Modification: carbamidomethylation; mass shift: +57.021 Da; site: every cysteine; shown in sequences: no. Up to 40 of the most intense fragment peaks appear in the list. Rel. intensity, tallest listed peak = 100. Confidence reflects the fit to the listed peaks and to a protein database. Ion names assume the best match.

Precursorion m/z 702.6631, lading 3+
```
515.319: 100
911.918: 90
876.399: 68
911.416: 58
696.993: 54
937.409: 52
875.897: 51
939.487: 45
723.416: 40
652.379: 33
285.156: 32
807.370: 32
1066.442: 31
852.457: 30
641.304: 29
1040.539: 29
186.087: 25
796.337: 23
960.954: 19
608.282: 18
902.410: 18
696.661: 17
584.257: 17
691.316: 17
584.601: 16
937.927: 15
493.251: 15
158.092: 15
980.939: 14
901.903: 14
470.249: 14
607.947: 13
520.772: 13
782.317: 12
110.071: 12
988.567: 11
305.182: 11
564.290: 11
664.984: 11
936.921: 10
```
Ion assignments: y3 = 305.182, y5 = 515.319, y6 = 652.379, y7 = 723.416, y8 = 852.457, y9 = 939.487, y9++ = 470.249, y10 = 1040.539, y10++ = 520.772, y15++ = 807.370, y16++ = 875.897, y17++ = 911.416, y17+++ = 607.947, y18++ = 960.954, b2 = 186.087, b3 = 285.156, b5 = 493.251, b6 = 564.290, b9 = 937.409, b10 = 1066.442, b15++ = 796.337, b18++ = 936.921, y12-NH3++ = 641.304, y17-H2O++ = 902.410, a2 = 158.092, prec-H2O+++ = 696.661, prec-NH3+++ = 696.993, imm. H = 110.071, y17+++ iso1 = 608.282, y16++ iso1 = 876.399, y17++ iso1 = 911.918
Ranked matches:
1. NAVAHADEEETSEAHPLASK, confident
Mods: none | Formula: C87H136N26O35 | Explained intensity: 89% | Backbone bonds with an ion: 14 of 19 | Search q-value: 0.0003 | Protein: Ataxin-2 (ath1, B6K0C3) | Location: 427-446 | Species: Schizosaccharomyces japonicus | Measured neutral mass: 2104.967 Da | Residues the ladder does not order: N1-A2, D7-E9, P16-L17, S19-K20

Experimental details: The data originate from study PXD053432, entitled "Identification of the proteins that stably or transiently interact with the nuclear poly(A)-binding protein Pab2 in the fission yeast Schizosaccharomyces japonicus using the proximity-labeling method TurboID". The analysed material came from Schizosaccharomyces japonicus. Conditions of this sample: material: vegetative cells; genotype: Pab2-TurboID fusion; treatment: bait: Pab2-TurboID proximity labeling; extract: streptavidin enrichment of biotinylated proteins. Proteins were cut into peptides with trypsin. Recorded with HCD fragmentation (instrument: Orbitrap Fusion).